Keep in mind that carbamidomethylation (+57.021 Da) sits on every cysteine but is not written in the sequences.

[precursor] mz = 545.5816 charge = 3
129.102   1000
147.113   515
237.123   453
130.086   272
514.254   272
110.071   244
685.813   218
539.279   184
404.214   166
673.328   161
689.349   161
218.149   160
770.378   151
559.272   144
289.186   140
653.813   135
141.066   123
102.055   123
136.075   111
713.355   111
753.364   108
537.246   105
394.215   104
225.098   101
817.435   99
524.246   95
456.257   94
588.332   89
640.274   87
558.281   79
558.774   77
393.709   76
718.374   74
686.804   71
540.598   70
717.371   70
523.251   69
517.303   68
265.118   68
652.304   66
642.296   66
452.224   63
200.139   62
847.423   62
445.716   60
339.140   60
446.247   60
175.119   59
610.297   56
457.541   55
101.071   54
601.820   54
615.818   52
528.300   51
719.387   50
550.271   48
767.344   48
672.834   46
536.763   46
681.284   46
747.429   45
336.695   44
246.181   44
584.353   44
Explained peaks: {"129.102": "y1-H2O", "147.113": "y1", "237.123": "a2", "130.086": "y1-NH3", "110.071": "imm. H", "685.813": "y11 2+", "653.813": "y11-CH4SO 2+", "102.055": "imm. E", "136.075": "imm. Y", "524.246": "prec-CH4SO 3+", "265.118": "b2", "642.296": "y10 2+", "610.297": "y10-CH4SO 2+", "457.541": "y11 3+", "767.344": "y12 2+", "246.181": "y2"}
Candidate peptides: {"TYSHEVEHM(+15.99)CVVK": 0.99}
Modified residues: oxidation on M9
Calculated mass: 1633.7229 Da
Intensity explained: 45%
Cleavages seen: 5 of 12
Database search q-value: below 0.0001
Precursor neutral mass: 1633.723 Da

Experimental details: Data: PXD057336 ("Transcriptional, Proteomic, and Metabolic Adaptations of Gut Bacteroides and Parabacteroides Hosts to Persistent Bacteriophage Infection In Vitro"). Proteins were cut into peptides with trypsin. Instrument: Orbitrap Exploris 480, HCD.